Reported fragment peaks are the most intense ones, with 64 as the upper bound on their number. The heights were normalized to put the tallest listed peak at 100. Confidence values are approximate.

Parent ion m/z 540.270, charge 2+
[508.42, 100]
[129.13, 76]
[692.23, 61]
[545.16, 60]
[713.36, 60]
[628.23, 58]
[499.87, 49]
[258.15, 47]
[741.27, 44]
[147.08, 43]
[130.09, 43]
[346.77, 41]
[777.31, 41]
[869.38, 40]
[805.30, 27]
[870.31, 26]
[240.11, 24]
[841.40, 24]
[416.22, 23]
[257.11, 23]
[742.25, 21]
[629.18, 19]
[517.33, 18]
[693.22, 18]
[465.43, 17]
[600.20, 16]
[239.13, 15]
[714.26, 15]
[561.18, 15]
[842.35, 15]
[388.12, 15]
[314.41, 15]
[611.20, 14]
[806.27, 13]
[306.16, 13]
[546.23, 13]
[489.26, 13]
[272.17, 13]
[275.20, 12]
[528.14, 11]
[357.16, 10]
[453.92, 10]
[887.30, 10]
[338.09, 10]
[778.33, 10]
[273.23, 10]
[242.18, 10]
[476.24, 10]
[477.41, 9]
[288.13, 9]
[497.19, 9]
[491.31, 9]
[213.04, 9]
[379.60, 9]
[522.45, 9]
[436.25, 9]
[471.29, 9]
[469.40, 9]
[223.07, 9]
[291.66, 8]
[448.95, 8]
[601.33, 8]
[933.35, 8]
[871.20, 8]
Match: RMQEM(ox)LQK (very strong, 99%)
Calculated monoisotopic mass: 1078.5263 Da; Measured neutral mass: 1078.525 Da; Order not shown by the fragments: R1-M2
Assignments: 147.08 y1, 275.20 y2, 288.13 b2, 416.22 b3, 545.16 b4, 692.23 b5, 346.77 b5²⁺, 805.30 b6, 933.35 b7, 257.11 y2-H2O, 258.15 y2-NH3, 528.14 b4-NH3, 129.13 a1 or y1-H2O, 388.12 a3 or y3, 546.23 b4 isotope, 693.22 b5 isotope, 806.27 b6 isotope

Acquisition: Derived from Rattus norvegicus. Experimental condition: strain: Sprague Dawley; material: ventral tegmental area tissue; extract: RIPA lysate, SDS-PAGE in-gel trypsin digest. Recorded on Orbitrap Fusion Lumos. Fragment m/z values are accurate only to about 0.5.